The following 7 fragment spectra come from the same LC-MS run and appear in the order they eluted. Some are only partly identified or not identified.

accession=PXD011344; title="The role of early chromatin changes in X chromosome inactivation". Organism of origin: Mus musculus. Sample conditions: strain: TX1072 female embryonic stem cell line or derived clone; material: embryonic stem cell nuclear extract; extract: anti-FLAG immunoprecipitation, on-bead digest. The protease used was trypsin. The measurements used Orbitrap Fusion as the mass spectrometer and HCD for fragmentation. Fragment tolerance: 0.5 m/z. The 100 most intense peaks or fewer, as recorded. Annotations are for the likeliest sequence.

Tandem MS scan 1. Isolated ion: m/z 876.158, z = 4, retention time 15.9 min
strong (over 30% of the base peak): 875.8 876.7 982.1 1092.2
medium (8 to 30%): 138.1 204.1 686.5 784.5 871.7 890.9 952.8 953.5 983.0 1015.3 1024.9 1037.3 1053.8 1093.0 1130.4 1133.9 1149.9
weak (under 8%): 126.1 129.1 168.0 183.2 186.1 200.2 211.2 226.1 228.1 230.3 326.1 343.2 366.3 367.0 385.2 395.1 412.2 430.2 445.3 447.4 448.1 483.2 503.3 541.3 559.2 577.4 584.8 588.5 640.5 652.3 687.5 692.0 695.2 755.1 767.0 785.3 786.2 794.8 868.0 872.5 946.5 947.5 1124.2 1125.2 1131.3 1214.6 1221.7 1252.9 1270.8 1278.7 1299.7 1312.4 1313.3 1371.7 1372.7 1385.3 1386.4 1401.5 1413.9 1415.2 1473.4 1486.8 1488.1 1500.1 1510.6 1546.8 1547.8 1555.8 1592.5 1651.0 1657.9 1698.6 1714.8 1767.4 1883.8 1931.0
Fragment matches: 200.2 a2; 211.2 b2-NH3; 228.1 b2; 326.1 b3-NH3; 343.2 b3; 412.2 b4-H2O; 445.3 y8 2+; 448.1 y4; 541.3 b5-NH3; 559.2 y5-H2O; 577.4 y5; 640.5 y18 3+; 686.5 y13 2+; 692.0 y20 3+; 755.1 y14 2+; 767.0 y22 3+; 890.9 y25 3+; 946.5 y9; 947.5 b17 2+; 952.8 y26 3+; 982.1 y27 3+; 1024.9 y28 3+; 1037.3 y20 2+; 1053.8 y29 3+; 1092.2 y30 3+ or y21-H2O 2+; 1149.9 y22 2+; 1214.6 y23 2+; 1221.7 b22 2+; 1371.7 y13; 1372.7 y13 13C
Candidate: LNDSQSWNEEPKPGHSSVHPQSLGPSQEEGSR picked at isotope +1
Probability: 0.95
Also possible: nothing close
Modified residues: none | Explained intensity: 37% | Cleavages seen: 18 of 31 | Protein match: Junctional cadherin 5-associated protein (Jcad, Q5DTX6) | Taxon: Mus musculus

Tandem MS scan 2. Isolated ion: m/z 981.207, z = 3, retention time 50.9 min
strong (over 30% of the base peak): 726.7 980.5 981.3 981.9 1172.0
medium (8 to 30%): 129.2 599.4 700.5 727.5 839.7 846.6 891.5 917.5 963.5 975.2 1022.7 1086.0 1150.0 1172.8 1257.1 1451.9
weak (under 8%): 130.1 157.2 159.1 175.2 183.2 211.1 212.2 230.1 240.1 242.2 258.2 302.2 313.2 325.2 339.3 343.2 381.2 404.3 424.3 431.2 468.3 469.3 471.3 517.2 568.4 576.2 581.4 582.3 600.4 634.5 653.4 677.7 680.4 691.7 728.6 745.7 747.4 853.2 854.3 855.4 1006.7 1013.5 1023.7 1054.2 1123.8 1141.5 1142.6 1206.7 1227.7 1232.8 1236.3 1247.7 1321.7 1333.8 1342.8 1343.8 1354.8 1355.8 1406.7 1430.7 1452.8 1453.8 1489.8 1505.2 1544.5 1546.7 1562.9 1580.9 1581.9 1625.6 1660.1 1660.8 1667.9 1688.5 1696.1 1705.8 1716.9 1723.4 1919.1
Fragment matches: 129.2 y1-H2O; 230.1 b3; 258.2 y2-H2O; 325.2 b4-H2O; 343.2 b4; 404.3 y3; 471.3 b5; 517.2 y4; 581.4 b6-H2O; 599.4 b6; 600.4 b6 13C; 726.7 y13 2+; 745.7 b15 2+; 975.2 p-H2O 3+; 1022.7 b11; 1023.7 b11 13C; 1172.0 y22 2+; 1232.8 b13; 1342.8 b14-H2O; 1343.8 b14-NH3; 1354.8 y12; 1355.8 y12 13C; 1451.9 y13; 1452.8 y13 13C; 1489.8 b15; 1580.9 y14; 1581.9 y14 13C; 1919.1 y17
Candidate: AASIKQPPGTAPLQEPPDSSLQPLLKEK picked at isotope +1
Probability: 0.98
Also possible: nothing close
Modified residues: none | Explained intensity: 30% | Cleavages seen: 11 of 27 | Protein match: Protein MCM10 homolog (Mcm10, Q0VBD2) | Taxon: Mus musculus

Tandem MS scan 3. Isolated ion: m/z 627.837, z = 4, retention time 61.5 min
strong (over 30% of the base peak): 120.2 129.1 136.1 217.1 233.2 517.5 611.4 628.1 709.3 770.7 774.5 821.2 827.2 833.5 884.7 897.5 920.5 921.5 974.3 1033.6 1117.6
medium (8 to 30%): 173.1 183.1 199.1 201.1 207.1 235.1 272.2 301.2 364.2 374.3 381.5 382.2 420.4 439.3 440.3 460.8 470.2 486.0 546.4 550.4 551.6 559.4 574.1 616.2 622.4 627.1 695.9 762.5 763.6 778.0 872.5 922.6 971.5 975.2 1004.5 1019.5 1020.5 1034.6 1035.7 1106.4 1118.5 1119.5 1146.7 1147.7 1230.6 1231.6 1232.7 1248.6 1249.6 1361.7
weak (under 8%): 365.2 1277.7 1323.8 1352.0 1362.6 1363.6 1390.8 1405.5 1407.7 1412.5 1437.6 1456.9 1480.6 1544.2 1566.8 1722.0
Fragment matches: 120.2 imm F; 272.2 y2; 382.2 y7 2+; 439.3 y8 2+; 546.4 y11 2+; 616.2 b10 2+ or b4; 709.3 b12 2+; 1230.6 b10; 1277.7 y13; 1361.7 y14-NH3; 1362.6 y14-NH3 13C
Candidate: FRRRPTCPDTSVAGSLPTPPVPR picked at isotope +1
Probability: 0.70
Also possible: nothing close

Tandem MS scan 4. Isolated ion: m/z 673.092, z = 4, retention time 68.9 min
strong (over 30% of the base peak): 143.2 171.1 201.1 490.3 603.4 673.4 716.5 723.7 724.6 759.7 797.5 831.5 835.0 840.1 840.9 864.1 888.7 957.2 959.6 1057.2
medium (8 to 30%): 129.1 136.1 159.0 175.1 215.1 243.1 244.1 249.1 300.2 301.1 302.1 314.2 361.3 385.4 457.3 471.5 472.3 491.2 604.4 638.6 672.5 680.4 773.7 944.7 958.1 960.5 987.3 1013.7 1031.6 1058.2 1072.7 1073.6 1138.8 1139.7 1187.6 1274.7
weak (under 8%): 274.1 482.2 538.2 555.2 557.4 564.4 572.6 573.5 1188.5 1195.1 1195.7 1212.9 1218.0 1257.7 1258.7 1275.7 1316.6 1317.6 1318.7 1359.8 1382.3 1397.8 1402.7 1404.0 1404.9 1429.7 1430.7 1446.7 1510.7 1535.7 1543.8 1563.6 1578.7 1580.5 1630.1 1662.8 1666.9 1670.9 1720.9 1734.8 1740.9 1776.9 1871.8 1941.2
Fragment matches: 136.1 imm Y; 143.2 a2; 171.1 b2; 175.1 y1; 274.1 y2; 300.2 b3; 302.1 y5 2+; 361.3 y3; 385.4 a4; 457.3 b8 2+; 490.3 y4; 491.2 y4 13C; 603.4 y5; 604.4 y5 13C; 638.6 y17 3+; 716.5 y6; 759.7 y13 2+ or y20 3+; 797.5 y21 3+; 831.5 y7; 840.1 y22 3+; 864.1 y23 3+; 888.7 y16 2+; 957.2 y17 2+; 959.6 y8; 960.5 y8 13C; 987.3 b18 2+; 1013.7 y18 2+; 1057.2 y19 2+; 1072.7 y9; 1138.8 y20 2+; 1187.6 y10; 1188.5 y10 13C; 1195.1 y21 2+; 1274.7 y11; 1275.7 y11 13C; 1397.8 b13-NH3; 1402.7 y12
Candidate: VAELYSIHNSGDKSDIQDLLESVR picked at isotope +1
Probability: 0.90
Also possible: nothing close
Modified residues: none | Explained intensity: 64% | Cleavages seen: 20 of 23 | Protein match: Cytospin-A (Specc1l, Q2KN98) | Taxon: Mus musculus

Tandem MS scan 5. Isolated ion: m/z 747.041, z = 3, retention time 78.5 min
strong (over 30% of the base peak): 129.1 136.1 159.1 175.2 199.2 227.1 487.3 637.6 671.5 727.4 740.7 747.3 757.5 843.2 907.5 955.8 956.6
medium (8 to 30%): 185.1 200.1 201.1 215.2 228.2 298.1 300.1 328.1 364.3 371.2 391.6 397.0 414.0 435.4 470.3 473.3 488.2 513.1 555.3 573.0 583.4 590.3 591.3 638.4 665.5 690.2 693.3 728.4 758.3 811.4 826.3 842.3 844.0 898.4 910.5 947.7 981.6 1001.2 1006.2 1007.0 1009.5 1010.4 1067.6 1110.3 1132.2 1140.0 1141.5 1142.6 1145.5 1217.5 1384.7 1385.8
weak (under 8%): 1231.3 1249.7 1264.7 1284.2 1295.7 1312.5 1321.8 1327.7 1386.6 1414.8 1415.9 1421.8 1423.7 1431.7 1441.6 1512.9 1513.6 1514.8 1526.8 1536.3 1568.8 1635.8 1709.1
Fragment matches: 159.1 imm W; 175.2 y1; 199.2 a2; 227.1 b2; 328.1 b3; 364.3 y6 2+; 414.0 y7 2+; 470.3 y4-NH3 or y8 2+; 487.3 y4; 488.2 y4 13C; 583.4 b11-H2O 2+; 590.3 y5; 637.6 y17 3+; 727.4 y6; 740.7 p-H2O 3+; 757.5 y13 2+; 826.3 y7; 842.3 y15 2+; 898.4 y16-NH3 2+ or y16-H2O 2+; 910.5 b9; 955.8 y17 2+; 1006.2 y18 2+; 1141.5 y10; 1142.6 y10 13C; 1327.7 y11; 1384.7 y12; 1513.6 y13; 1514.8 y13 13C
Candidate: LLTPEAVEGWSDLVHCPSQR picked at isotope +2
Probability: 0.99
Also possible: nothing close
Modified residues: none | Explained intensity: 42% | Cleavages seen: 12 of 19 | Protein match: Divergent protein kinase domain 2A (Dipk2a, Q3USZ8) | Taxon: Mus musculus

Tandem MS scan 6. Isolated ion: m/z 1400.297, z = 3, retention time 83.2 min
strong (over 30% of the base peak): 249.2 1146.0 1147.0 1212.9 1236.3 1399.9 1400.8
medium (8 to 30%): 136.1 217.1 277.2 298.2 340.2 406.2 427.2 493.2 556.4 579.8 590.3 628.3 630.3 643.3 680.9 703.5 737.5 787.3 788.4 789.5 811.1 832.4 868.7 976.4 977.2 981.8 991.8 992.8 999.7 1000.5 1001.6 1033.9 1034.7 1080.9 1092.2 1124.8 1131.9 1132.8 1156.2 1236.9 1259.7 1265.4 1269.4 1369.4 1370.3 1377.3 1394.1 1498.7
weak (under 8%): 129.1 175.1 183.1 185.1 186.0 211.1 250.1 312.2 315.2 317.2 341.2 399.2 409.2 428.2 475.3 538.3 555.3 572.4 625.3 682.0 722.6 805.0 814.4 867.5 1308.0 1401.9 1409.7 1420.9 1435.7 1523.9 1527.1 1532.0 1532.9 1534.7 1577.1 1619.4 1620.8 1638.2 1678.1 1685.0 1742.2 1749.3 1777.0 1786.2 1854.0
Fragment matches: 136.1 imm Y; 175.1 y1; 249.2 a2; 277.2 b2; 406.2 b3; 475.3 b4-H2O; 493.2 b4; 572.4 b5-H2O; 579.8 y9 2+; 590.3 b5; 630.3 y5; 680.9 y11 2+; 703.5 b6; 737.5 y12 2+; 811.1 y13 2+; 814.4 b7-H2O; 832.4 b7; 868.7 y14 2+; 976.4 y16 2+; 1000.5 b18-H2O 2+; 1033.9 y17 2+; 1124.8 b20 2+; 1156.2 y19 2+; 1212.9 y20 2+; 1236.3 y32 3+; 1265.4 y33 3+; 1269.4 y21 2+; 1369.4 y23 2+; 1523.9 y26-H2O 2+; 1532.9 y26 2+; 1620.8 y13; 1854.0 y32 2+
Candidate: YIESPLESESPN(deam)DSLILEDDSEDFISDNREENQNVR
Probability: 0.30
Also possible: YIESPLESESPNDSLILEDDSEDFISDNREENQNVR picked at isotope +1 - 0.25

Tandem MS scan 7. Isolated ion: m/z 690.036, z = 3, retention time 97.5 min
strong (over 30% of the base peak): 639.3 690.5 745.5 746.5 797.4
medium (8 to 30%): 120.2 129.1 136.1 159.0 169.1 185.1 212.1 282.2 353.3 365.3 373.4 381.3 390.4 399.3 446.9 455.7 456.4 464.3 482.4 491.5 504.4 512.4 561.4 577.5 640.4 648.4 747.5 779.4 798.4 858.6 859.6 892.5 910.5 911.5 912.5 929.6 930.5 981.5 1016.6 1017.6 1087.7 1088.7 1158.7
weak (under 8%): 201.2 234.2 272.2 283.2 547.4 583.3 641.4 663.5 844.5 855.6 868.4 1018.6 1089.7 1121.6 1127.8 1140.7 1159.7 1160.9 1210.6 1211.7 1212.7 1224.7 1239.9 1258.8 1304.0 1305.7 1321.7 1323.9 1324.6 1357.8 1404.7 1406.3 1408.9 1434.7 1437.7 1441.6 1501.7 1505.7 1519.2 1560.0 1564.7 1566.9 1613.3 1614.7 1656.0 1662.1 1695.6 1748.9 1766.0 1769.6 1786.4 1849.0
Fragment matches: 129.1 a1 or y1-H2O; 136.1 imm Y; 234.2 y2; 365.3 y3; 373.4 y7 2+; 399.3 b7 2+; 455.7 b8 2+; 464.3 y4; 491.5 b9 2+; 504.4 b4; 561.4 b11-H2O 2+; 577.5 y5; 639.3 b5; 640.4 b5 13C; 648.4 y6; 745.5 y7; 779.4 b7-H2O; 797.4 b7; 798.4 b7 13C; 858.6 y8; 859.6 y8 13C; 892.5 b8-H2O; 910.5 b8; 911.5 b8 13C; 929.6 y9; 930.5 y9 13C; 981.5 b9; 1016.6 y10; 1017.6 y10 13C; 1087.7 y11; 1088.7 y11 13C; 1121.6 b11-H2O; 1140.7 y12-H2O; 1158.7 y12; 1159.7 y12 13C; 1210.6 b12; 1211.7 b12 13C
Candidate: RYAIC(diox)SALAASALPALVMSK
Probability: 0.85
Also possible: nothing close
Modified residues: dioxidation on C5 | Explained intensity: 64% | Cleavages seen: 14 of 19 | Protein match: Large ribosomal subunit protein uL4 (Rpl4, Q9D8E6) | Taxon: Mus musculus